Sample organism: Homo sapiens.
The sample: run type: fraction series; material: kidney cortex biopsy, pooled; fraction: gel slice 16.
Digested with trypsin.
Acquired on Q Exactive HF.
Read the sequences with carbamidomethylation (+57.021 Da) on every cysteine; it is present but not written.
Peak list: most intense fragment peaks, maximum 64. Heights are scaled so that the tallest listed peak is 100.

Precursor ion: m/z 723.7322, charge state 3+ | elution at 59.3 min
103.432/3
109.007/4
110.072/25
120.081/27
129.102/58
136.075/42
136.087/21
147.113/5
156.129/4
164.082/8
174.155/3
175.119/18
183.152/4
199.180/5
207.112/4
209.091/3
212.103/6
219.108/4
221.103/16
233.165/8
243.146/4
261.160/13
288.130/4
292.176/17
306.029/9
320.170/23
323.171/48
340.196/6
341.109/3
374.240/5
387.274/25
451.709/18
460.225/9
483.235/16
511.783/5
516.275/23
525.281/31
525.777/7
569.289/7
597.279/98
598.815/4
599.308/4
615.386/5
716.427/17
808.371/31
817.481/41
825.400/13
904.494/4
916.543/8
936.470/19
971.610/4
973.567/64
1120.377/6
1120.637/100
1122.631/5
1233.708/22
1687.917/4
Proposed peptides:
#1 (+26.02)-HGVYNPNKIFGVTTLDIVR | 85%
Calculated mass: 2168.1742 Da; Error: +0.3 ppm; Matched intensity: 75%; Cleavages seen: 15 of 18; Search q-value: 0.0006; Taxon: Homo sapiens; Neutral mass: 2168.175 Da; Order not fixed by the main ion series: P6-N7, L15-D16, I17-V18
Annotated peaks: H immonium (110.072), F immonium (120.081), Y immonium (136.075), a1+ (136.087), b1+ (164.082), y1+ (175.119), NP internal (212.103), b2+ (221.103), IF-CO internal (233.165), NK internal (243.146), IF internal (261.160), a3+ (292.176), b3+ (320.170), PNK internal (340.196), y3+ (387.274), b8-NH3++ (460.225), b4+ (483.235), b9-H2O++ (516.275), b9++ (525.281), b5+ (597.279), b10++ (598.815), y5+ (615.386), y6+ (716.427), b7+ (808.371), y7+ (817.481), y8+ (916.543), b8+ (936.470), y9+ (973.567), y10+ (1120.637), y11+ (1233.708)